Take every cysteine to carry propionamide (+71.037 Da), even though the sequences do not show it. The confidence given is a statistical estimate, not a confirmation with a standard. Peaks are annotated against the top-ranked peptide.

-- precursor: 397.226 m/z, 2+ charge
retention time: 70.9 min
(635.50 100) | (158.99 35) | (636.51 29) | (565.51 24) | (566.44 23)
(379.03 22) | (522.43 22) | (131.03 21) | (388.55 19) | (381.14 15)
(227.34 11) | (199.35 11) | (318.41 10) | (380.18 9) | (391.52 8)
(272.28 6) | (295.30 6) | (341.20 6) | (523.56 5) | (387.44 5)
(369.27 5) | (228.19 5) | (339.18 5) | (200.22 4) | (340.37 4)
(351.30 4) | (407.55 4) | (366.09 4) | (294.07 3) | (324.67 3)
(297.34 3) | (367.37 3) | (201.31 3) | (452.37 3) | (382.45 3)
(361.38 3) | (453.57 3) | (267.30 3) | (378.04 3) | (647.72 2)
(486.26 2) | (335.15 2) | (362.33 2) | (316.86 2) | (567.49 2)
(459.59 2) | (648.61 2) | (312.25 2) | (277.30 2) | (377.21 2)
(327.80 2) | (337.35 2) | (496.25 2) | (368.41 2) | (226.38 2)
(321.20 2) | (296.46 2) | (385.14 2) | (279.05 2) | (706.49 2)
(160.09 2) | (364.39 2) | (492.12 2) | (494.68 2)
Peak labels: {"y(4)": 522.43, "y(5) +L": 635.50, "y(5)²⁺": 318.41, "b(2) +SA": 158.99, "b(3) +L": 272.28, "b(4) +D": 387.44, "b(4)-H2O": 369.27, "prec-H2O²⁺": 388.55, "y(4) isotope": 523.56, "y(5) isotope": 636.51}
Peptide: SALDFLK (95%)
Chemical formula: C37H60N8O11; Matched intensity: 47%; Residues whose order the peaks leave open: S1-A2, F5-K7

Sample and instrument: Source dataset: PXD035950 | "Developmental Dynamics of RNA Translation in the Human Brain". Organism of origin: Homo sapiens. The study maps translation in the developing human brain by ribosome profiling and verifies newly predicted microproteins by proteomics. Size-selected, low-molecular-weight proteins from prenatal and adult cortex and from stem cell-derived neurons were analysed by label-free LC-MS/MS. Recorded for this sample: material: neurons. Proteolysis was carried out with trypsin. MS2 spectra: CID, acquired on LTQ Orbitrap Velos. Low-resolution MS/MS; allow 0.5 m/z on fragment masses.